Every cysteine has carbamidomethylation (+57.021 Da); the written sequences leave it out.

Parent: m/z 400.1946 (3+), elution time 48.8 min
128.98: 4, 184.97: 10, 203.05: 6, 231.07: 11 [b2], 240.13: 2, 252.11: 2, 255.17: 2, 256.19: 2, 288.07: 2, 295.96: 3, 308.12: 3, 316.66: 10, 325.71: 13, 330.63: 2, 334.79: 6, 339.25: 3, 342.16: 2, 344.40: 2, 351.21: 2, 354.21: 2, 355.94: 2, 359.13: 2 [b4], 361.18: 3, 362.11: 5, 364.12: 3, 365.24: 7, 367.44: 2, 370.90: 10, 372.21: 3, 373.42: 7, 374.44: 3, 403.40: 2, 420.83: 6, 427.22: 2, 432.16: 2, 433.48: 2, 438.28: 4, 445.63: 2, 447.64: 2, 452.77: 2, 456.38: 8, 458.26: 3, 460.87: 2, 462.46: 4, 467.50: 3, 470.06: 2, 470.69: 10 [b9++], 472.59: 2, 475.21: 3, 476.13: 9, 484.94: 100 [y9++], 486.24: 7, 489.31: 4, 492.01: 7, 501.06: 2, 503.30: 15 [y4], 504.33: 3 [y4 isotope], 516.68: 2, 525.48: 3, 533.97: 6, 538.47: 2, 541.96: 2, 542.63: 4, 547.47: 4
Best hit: DDGAHSINEKL 99%
Elemental formula: C49H79N15O20; Monoisotopic mass: 1197.5626 Da; Mass error: -0.5 ppm; Bonds covered: 4 of 10; Taxon: Schizosaccharomyces pombe; Precursor neutral mass: 1197.562 Da

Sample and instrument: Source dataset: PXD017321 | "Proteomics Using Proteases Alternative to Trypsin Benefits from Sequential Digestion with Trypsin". Sample source (organism): Schizosaccharomyces pombe OY26. Experimental condition: strain: oy26; material: whole cell lysate; extract: in-gel digest with AspN. Enzymatic digestion was performed using Asp-N. Instrument: LTQ Orbitrap Elite; fragmentation: CID. Low-resolution MS/MS; allow 0.5 m/z on fragment masses.